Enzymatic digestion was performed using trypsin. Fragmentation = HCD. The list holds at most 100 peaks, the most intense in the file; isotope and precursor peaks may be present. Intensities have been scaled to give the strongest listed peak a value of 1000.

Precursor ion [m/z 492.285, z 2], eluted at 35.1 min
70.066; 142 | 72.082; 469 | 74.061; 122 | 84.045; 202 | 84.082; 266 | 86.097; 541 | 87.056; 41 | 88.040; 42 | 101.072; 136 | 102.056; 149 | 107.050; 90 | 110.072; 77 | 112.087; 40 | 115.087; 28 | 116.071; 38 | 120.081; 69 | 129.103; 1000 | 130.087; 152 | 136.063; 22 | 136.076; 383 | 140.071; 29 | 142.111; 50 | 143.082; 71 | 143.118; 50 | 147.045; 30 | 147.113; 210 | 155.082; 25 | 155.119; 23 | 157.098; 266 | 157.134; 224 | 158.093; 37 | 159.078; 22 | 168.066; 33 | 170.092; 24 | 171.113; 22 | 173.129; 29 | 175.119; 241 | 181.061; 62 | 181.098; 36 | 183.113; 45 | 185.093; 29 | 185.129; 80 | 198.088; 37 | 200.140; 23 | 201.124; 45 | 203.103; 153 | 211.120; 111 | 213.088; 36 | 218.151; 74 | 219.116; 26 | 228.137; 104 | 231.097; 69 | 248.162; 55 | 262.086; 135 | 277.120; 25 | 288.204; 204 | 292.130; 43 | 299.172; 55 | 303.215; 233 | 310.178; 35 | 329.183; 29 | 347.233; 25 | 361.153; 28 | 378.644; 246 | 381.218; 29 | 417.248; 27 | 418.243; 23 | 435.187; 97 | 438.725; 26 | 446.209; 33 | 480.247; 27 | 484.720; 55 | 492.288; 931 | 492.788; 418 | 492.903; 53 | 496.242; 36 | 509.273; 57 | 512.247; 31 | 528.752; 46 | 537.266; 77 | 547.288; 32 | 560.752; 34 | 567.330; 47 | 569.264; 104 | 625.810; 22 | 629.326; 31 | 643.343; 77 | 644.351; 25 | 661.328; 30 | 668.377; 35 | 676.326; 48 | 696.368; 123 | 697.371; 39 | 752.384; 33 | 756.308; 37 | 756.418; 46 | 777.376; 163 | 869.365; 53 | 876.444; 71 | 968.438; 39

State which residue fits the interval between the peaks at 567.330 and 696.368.
The gap amounts to 129.038; the matching residue is glutamate (E) at residue mass 129.043.

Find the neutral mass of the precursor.
It is 982.555 Da, since (m/z − 1.00728) × 2 gives that value.

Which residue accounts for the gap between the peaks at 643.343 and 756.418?
The distance between the peaks is 113.075, which fits the residue mass of leucine or isoleucine (L/I), 113.084.

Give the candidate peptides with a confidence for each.
ARLPEELR (98%)

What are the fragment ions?
- 175.119: y1 +R
- 288.204: y2 +L
- 417.248: y3 +E
- 643.343: y5 +PE
- 756.418: y6 +L
- 567.330: b5
- 696.368: b6 +E
- 158.093: y1-NH3
- 211.120: b2-NH3
- 668.377: a6
- 492.288: prec 2+
- 70.066: immonium P
- 84.045: immonium E-H2O
- 86.097: immonium L/I
- 102.056: immonium E
- 112.087: immonium R-NH3
- 492.788: prec 2+ isotope
- 644.351: y5 isotope
- 697.371: b6 isotope
Probably mixed in: GVAINM(ox)VTEEDKR (3+), giving b2 157.098, b3 228.137, y2 303.215, y3 418.243, y4 547.288, y5 676.326, y6 777.376, y7 876.444